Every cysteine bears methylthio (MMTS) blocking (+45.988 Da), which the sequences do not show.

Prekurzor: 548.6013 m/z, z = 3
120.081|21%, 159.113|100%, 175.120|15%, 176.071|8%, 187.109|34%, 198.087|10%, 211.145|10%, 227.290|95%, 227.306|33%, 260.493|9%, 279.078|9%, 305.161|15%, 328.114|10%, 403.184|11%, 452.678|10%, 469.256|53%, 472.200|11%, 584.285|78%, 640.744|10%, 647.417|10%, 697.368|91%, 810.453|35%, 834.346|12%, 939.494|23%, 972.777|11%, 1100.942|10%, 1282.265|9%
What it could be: {"SVESSSQELLDFFR": 0.99}
Elemental formula: C72H110N18O26
Calculated mass: 1642.7839 Da
Error: -1.1 ppm
Intensity explained: 67%
Precursor neutral mass: 1642.782 Da
Stretches of unproven order: S1-V2, E3-S4, S5-Q7
Identified fragments: 120.081 [imm(F)], 159.113 [a2], 175.120 [y1], 187.109 [b2], 305.161 [y2-17], 403.184 [b4], 469.256 [y3], 472.200 [b5-18], 584.285 [y4], 697.368 [y5], 810.453 [y6], 834.346 [b8], 939.494 [y7]

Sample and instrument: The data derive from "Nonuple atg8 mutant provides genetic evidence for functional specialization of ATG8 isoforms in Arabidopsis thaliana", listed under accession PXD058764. Biological source: Arabidopsis thaliana. Sample conditions: strain: Col-0; material: seedlings, 7-day-old; extract: streptavidin pull-down of biotinylated proteins, on-bead trypsin digest. For digestion, trypsin was used. Instrument = Orbitrap Exploris 480; fragmentation = HCD.